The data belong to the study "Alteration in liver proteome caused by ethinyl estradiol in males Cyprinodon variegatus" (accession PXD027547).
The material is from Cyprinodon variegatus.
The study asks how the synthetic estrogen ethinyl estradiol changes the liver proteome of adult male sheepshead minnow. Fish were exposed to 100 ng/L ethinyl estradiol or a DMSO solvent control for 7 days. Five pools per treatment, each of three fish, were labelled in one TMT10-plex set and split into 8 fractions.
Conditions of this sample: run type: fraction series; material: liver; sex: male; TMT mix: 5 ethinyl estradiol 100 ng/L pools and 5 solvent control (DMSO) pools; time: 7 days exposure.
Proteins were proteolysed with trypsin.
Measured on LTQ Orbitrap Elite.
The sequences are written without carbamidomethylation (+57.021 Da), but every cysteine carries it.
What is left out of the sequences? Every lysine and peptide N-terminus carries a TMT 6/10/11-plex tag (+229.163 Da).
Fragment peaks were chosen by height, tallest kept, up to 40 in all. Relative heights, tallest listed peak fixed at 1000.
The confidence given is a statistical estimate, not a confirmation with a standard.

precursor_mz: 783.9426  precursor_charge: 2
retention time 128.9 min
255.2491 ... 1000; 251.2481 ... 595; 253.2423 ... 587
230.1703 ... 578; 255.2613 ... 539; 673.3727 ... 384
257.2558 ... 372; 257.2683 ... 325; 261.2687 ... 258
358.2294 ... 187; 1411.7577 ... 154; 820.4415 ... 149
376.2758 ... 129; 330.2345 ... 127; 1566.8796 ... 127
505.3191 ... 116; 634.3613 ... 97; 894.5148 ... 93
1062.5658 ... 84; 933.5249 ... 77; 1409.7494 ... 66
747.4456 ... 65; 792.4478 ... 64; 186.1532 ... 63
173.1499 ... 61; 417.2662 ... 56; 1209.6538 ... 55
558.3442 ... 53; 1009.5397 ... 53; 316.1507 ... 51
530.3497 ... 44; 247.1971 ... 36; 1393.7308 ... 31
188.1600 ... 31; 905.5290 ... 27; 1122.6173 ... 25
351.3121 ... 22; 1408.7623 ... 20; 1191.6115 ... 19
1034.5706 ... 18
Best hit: QSLDFLEEK, firm, 99%
Error: -0.0 ppm | Share of listed intensity explained: 39% | Bond coverage: 8 of 8 | Protein match: glutathione transferase (A0A3Q2FE54) | Neutral mass: 1565.871 Da
Peaks accounted for:
230.1703 tag ion
316.1507 int(SLD)
330.2345 a1
358.2294 b1
376.2758 y1
417.2662 a2
505.3191 y2
530.3497 a3
558.3442 b3
634.3613 y3
673.3727 b4
747.4456 y4
792.4478 a5
820.4415 b5
894.5148 y5
905.5290 a6
933.5249 b6
1009.5397 y6
1034.5706 a7
1062.5658 b7
1122.6173 y7
1191.6115 b8
1209.6538 y8
1566.8796 precursor